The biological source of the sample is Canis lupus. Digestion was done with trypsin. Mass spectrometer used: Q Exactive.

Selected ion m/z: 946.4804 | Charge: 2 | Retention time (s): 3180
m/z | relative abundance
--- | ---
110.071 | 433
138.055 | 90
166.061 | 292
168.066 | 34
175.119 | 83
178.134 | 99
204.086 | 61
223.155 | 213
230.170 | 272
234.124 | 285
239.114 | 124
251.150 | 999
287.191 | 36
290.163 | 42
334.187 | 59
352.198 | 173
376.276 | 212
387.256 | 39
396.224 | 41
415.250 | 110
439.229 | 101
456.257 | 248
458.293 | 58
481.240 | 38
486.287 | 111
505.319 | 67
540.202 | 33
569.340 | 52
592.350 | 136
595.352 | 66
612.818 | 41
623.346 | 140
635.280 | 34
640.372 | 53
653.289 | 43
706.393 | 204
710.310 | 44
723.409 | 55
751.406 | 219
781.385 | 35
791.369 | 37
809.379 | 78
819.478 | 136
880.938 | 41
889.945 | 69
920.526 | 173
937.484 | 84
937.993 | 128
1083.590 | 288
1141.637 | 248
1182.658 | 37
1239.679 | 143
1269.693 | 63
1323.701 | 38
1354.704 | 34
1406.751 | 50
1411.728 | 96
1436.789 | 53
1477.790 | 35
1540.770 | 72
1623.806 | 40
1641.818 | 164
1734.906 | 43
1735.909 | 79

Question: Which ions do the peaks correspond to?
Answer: y1+ at 376.28 | y2+ at 505.32 | y3+ at 592.35 | y4+ at 706.39 | y5+ at 819.48 | y6+ at 920.53 | y7+ at 1083.59 | y8+ at 1182.66 | y9+ at 1239.68 | y10+ at 1354.70 | y11+ at 1411.73 | y12+ at 1540.77 | y13+ at 1641.82 | y14++ at 889.95 | b2+ at 251.15 | b3+ at 352.20 | b4+ at 481.24 | b6+ at 653.29 | b7+ at 710.31 | b8+ at 809.38 | y13-H2O+ at 1623.81 | y14-H2O++ at 880.94 | b3-H2O+ at 334.19 | b6-H2O+ at 635.28 | b8-H2O+ at 791.37 | a2+ at 223.16 | a8+ at 781.39 | precursor-H2O++ at 937.48 | int(HT) at 239.11 | immonium H at 110.07 | cleaved tag at 230.17 | precursor-H2O++ 13C at 937.99

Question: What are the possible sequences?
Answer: LHTEGDGVYTLNSEK[TMT6plex]
Estimated confidence: firm
Not ruled out: none in contention